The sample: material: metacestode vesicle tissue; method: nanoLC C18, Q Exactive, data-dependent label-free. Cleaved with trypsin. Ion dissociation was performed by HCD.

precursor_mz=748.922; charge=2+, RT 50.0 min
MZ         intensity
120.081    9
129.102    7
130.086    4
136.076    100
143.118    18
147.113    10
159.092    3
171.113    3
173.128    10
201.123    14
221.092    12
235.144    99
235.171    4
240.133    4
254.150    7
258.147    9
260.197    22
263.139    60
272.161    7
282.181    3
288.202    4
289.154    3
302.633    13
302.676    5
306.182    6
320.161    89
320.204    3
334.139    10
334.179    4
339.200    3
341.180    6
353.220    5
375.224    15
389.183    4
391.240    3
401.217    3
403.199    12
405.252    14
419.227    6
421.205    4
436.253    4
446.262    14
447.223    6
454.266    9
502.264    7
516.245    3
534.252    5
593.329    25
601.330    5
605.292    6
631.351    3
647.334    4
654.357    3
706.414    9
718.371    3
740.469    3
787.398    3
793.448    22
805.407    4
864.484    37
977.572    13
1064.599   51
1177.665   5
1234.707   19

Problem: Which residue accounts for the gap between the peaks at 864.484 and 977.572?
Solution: gap=113.088; residue=leucine or isoleucine (L/I); residue mass=113.084

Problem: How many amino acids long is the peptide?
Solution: Residues: 14.

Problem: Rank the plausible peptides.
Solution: VYGISIASLFADLK
How sure: 99%

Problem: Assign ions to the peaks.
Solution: 147.11 y1, 260.20 y2, 375.22 y3, 446.26 y4, 593.33 y5, 706.41 y6, 793.45 y7, 864.48 y8, 977.57 y9, 1064.60 y10, 1234.71 y12, 263.14 b2, 320.16 b3, 129.10 y1-H2O, 130.09 y1-NH3, 502.26 b5-H2O, 235.14 a2, 143.12 internal GI-CO, 171.11 internal GI, 173.13 internal IS-CO, 201.12 internal IS, 221.09 internal YG, 240.13 internal GIS-H2O, 254.15 internal SIA-H2O, 258.15 internal GIS, 272.16 internal SIA, 334.14 internal FAD, 334.18 internal YGI, 419.23 internal ASLF, 421.21 internal YGIS, 447.22 internal LFAD, 120.08 imm. F, 136.08 imm. Y

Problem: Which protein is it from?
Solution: Mitochondrial import receptor subunit tom70 (EmuJ_001104500, A0A068YET1), residues 588 to 601.

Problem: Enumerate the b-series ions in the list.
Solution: b2 and b3.